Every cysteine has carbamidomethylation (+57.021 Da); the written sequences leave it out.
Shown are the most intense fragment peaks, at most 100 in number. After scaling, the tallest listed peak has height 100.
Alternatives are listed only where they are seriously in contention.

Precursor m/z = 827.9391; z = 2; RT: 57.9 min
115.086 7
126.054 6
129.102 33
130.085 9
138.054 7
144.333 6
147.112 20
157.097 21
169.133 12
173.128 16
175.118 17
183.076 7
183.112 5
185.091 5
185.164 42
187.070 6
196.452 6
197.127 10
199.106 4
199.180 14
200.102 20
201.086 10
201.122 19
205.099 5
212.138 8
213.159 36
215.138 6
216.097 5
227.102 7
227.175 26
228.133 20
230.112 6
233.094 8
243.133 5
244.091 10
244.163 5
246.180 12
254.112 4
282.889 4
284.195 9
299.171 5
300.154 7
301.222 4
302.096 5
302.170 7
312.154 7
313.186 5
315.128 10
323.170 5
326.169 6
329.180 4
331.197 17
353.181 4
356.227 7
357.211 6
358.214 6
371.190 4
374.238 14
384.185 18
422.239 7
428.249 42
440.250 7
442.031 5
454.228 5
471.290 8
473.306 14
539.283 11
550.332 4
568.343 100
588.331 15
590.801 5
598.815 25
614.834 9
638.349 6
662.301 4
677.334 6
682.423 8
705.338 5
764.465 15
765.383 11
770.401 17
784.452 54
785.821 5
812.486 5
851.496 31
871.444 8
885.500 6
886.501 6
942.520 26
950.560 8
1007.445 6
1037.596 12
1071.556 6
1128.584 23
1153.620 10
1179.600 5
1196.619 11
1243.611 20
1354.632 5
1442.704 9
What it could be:
1) IVAQDGEGTPVDVQVK 99%
Modifications: none; Chemical formula: C71H119N19O26; Theoretical neutral mass: 1653.8574 Da; Mass error: +3.8 ppm; Explained intensity: 36%; Protein match: Filamin A (flna, A0A671TIY6); Residues: 751-766; Organism: Sparus aurata
Ions assigned: 129.102 [y(1)-18]; 130.085 [y(1)-17]; 147.112 [y(1)]; 185.164 [a(2)]; 213.159 [b(2)]; 244.091 [int(GEG)]; 246.180 [y(2)]; 284.195 [b(3)]; 299.171 [int(VAQ)]; 302.096 [int(DGE)]; 312.154 [int(PVD)]; 315.128 [int(AQD)]; 356.227 [y(3)-18]; 357.211 [y(3)-17]; 374.238 [y(3)]; 473.306 [y(4)]; 539.283 [int(PVDVQ)]; 588.331 [y(5)]; 638.349 [int(PVDVQV)]; 677.334 [y(13)-18^2]; 784.452 [y(7)]; 885.500 [y(8)]; 886.501 [y(8) 13C]; 942.520 [y(9)]; 1071.556 [y(10)]; 1128.584 [y(11)]; 1243.611 [y(12)]; 1354.632 [y(13)-17]; 1442.704 [y(14)]

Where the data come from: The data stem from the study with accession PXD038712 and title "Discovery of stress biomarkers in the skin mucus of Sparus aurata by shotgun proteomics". The sample was prepared from Sparus aurata. Experimental condition: material: skin mucus; treatment: hypoxia. enzyme=trypsin. Instrument used: Q Exactive.